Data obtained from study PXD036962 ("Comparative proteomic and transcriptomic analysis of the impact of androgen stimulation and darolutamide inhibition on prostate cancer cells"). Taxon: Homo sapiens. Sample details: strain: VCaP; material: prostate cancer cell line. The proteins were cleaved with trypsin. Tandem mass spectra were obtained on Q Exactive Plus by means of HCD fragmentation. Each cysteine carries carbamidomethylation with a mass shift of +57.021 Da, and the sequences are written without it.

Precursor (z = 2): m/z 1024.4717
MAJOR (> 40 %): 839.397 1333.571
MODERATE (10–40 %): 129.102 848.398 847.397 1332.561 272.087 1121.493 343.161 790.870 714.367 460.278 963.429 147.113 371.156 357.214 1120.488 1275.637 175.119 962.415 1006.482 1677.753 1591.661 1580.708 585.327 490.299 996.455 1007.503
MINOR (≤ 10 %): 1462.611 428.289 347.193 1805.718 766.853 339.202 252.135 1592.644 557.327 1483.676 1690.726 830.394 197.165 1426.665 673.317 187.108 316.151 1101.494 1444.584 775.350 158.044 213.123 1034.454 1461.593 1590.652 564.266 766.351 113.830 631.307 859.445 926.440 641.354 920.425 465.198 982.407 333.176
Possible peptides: {"[Formyl]-ENVPPGPEVCITHQEGEK": "high"}
Modified residues: formylation on the N-terminus
Formula: C86H134N24O32S
Theoretical neutral mass: 2046.9317 Da
Error: -1.4 ppm
Share of listed intensity explained: 33%
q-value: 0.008
Protein: LIM domain and actin-binding protein 1 (LIMA1, Q9UHB6)
Identified fragments: y1 at 147.113, y3 at 333.176, y9 at 1101.494, y12 at 1426.665, y13 at 1483.676, y14(2+) at 790.870, y15(2+) at 839.397, b1 at 158.044, b2 at 272.087, b3 at 371.156, y1-H2O at 129.102, y3-NH3 at 316.151, y15-H2O(2+) at 830.394, a3 at 343.161, internal PPG at 252.135